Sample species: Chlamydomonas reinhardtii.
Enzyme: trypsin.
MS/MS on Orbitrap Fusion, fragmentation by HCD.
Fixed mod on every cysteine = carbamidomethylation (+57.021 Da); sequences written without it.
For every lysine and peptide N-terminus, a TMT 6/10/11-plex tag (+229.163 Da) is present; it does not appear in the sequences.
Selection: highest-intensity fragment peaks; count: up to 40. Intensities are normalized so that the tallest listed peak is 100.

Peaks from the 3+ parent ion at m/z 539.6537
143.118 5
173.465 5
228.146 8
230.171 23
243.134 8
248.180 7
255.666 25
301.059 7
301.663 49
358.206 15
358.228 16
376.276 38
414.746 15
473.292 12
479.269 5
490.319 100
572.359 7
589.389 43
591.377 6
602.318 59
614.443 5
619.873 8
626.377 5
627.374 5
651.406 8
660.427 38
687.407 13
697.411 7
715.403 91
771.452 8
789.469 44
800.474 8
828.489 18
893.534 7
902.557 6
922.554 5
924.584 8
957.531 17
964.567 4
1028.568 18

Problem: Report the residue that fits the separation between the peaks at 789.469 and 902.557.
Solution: The observed gap, 113.088, agrees with the residue mass of leucine or isoleucine (L/I), 113.084.

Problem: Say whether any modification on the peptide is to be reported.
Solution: Yes. Mods: oxidation on M3.

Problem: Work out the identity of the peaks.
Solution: y1 +K (376.276), y2 +N (490.319), y3 +V (589.389), y4 +A (660.427), y5 +E (789.469), y6 +L (902.557), b1 +Q (358.228), b3 +PM[+15.9949] (602.318), b4 +L (715.403), b5 +L (828.489), b6 +E (957.531), b7 +A (1028.568), y2-NH3 (473.292), y3-NH3 (572.359), y5-H2O (771.452), b4-CH4SO (651.406), b6-CH4SO (893.534), b7-CH4SO (964.567), a4 (687.407), int LE (243.134), tag ion (230.171)

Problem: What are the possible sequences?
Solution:
1. QPM[+15.9949]LLEAVNK (confidence 0.99)

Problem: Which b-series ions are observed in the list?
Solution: b1, b3, b4, b5, b6 and b7.

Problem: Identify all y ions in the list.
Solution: y1, y2, y3, y4, y5 and y6.